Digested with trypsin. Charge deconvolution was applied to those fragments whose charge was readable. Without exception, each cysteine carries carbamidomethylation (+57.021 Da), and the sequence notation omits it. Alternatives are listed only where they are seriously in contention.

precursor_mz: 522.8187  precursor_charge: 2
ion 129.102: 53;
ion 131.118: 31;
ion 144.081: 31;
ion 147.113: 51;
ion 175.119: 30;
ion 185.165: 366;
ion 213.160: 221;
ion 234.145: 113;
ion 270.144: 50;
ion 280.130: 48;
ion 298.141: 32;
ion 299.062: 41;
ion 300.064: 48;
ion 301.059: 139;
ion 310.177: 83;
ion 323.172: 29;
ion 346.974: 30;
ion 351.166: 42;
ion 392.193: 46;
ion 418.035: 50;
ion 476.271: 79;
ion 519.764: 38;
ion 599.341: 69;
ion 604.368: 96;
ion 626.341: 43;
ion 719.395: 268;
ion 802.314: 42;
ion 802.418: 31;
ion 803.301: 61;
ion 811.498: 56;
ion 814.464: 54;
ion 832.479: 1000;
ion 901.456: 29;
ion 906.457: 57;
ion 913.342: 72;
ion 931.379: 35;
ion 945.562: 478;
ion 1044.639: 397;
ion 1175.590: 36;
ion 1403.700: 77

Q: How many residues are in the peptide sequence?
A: 9 residues.

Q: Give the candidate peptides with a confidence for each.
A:
* VLLDKLESK	0.99

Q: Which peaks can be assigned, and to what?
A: y1 (147.11); y2 (234.15); y4 (476.27); y5 (604.37); y6 (719.40); y7 (832.48); y8 (945.56); b2 (213.16); b7 (811.50); y1-H2O (129.10); y7-H2O (814.46); a2 (185.17); prec (1044.64)

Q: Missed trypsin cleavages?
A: 1, namely after K5.